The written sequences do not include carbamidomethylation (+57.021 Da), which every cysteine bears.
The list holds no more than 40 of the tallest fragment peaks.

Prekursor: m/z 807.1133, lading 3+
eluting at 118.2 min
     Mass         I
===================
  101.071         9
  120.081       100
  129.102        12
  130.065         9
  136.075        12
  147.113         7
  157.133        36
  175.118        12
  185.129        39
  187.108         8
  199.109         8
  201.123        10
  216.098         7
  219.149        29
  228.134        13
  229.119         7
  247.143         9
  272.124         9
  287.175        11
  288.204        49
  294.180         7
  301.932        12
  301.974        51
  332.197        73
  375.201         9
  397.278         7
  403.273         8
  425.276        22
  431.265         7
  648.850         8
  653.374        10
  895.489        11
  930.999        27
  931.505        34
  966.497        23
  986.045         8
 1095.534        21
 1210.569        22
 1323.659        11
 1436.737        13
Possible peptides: {"ALFVQPTLLLLDEPTN[+0.9840]HLDLR": "95%"}
Modified residues: deamidation on N16; Molecular formula: C111H179N27O33; Mass error: +0.9 ppm; Matched intensity: 77%; Residues the ladder does not order: A1-L2, P6-L9, P14-N16, H17-D19
What each peak is: 101.071 -> imm(Q) | 120.081 -> imm(F) | 157.133 -> a2 | 175.118 -> y1 | 185.129 -> b2 | 199.109 -> internal-PT | 201.123 -> internal-LD-CO | 219.149 -> internal-FV-CO | 228.134 -> internal-VQ | 229.119 -> internal-LD | 247.143 -> internal-FV | 288.204 -> y2 | 332.197 -> b3 | 375.201 -> internal-FVQ | 425.276 -> internal-PTLL | 431.265 -> b4 | 653.374 -> y5 | 930.999 -> y16^2+ | 931.505 -> y16^2+ iso1 | 966.497 -> y8 | 986.045 -> y17-H2O^2+ | 1095.534 -> y9 | 1210.569 -> y10 | 1323.659 -> y11 | 1436.737 -> y12

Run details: Taxon: Arabidopsis thaliana. The sample: strain: Columbia-0; genotype: wild type. The proteins underwent trypsin digestion. Acquisition: HCD on Q Exactive HF.